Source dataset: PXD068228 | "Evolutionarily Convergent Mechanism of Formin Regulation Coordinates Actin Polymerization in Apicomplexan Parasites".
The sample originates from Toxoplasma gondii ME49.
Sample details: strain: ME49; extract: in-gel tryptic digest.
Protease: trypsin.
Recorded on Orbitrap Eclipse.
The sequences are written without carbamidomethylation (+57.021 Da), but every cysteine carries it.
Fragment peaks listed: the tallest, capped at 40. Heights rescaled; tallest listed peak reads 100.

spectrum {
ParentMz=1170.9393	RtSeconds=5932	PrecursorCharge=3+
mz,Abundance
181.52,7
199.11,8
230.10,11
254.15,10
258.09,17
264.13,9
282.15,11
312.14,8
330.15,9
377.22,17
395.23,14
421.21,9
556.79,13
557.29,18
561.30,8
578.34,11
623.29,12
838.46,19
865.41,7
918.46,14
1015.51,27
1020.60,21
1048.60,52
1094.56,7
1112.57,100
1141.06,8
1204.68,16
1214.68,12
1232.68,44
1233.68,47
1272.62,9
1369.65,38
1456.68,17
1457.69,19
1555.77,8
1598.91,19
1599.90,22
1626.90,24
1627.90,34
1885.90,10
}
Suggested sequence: RPQPVPYPLPSPPSLPTMVSPCPPPEAMIETK (90%)
PTMs: only the fixed ones
Theoretical neutral mass: 3509.7761 Da
Precursor mass error: +5.7 ppm
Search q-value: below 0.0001
Protein match: Alveolin domain containing intermediate filament IMC14 (ALV9, A0A125YGR4)
Peak identities:
y8 918.46
y9 +P 1015.51
y10 +P 1112.57
y10^2 556.79
y12 +PC 1369.65
y13 +S 1456.68
y14 +V 1555.77
b5 578.34
b7 +PY 838.46
b9 +PL 1048.60
b11 +PS 1232.68
b15 1626.90
y10-H2O 1094.56
b11-H2O 1214.68
a9 1020.60
a11 1204.68
a15 1598.91
int PT 199.11
int PC-CO 230.10
int PC 258.09
int PSP-H2O 264.13
int PSP 282.15
int PTM-H2O 312.14
int PTM 330.15
int PLPS 395.23
int PPPE 421.21
int PPPEAM 623.29
y10^2+i 557.29
b11+i 1233.68
y13+i 1457.69
a15+i 1599.90
b15+i 1627.90